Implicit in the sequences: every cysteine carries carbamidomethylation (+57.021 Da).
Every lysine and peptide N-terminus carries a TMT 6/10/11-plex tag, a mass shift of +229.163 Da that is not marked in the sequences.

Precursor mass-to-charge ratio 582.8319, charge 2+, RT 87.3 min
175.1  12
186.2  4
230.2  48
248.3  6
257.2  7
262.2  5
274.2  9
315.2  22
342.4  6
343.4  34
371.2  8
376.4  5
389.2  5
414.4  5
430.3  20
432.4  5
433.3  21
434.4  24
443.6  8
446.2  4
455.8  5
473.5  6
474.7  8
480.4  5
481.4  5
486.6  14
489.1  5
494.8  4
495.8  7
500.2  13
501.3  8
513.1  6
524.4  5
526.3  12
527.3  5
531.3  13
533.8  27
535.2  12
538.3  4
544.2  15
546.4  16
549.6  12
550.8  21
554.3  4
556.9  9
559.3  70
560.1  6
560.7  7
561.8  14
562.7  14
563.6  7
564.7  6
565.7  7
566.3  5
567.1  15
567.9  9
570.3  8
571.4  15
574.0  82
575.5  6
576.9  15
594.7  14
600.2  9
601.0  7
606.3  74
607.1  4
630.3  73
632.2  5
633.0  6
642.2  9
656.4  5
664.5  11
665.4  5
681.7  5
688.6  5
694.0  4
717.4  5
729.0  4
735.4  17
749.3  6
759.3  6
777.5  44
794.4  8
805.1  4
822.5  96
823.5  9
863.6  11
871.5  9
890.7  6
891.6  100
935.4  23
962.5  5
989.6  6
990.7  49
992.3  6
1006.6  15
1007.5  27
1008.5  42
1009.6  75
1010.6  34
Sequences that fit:
- LSEAFNVR: 99%
Modified residues: only the fixed ones
Theoretical neutral mass: 1163.6502 Da
Precursor error: -0.8 ppm
Identified fragments:
| m/z | ion |
|---|---|
| 175.1 | y1 |
| 274.2 | y2 |
| 606.3 | y5 |
| 735.4 | y6 |
| 822.5 | y7 |
| 343.4 | b1 |
| 430.3 | b2 |
| 559.3 | b3 |
| 630.3 | b4 |
| 777.5 | b5 |
| 891.6 | b6 |
| 990.7 | b7 |
| 257.2 | y2-NH3 |
| 371.2 | y3-NH3 |
| 717.4 | y6-H2O |
| 315.2 | a1 |
| 531.3 | a3 |
| 574.0 | prec-H2O++ |
| 560.1 | b3 iso1 |
| 607.1 | y5 iso1 |
| 823.5 | y7 iso1 |

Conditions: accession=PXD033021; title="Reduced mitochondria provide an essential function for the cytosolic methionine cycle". The sample is from Paratrimastix pyriformis. Differential centrifugation fractions (9 pellets plus cytosol); SP3 trypsin digestion; TMT10plex labelling; pooled and high-pH reversed-phase fractionated into 8 fractions; nanoLC on 50 cm EASY-Spray column, Orbitrap Fusion SPS-MS3. Conditions of this sample: material: cells; tmt channels: differential centrifugation subcellular fractions (LOPIT). Peptides were produced with trypsin as the protease. These are CID spectra acquired on Orbitrap Fusion. Fragment masses are of low resolution, good to about 0.5 m/z.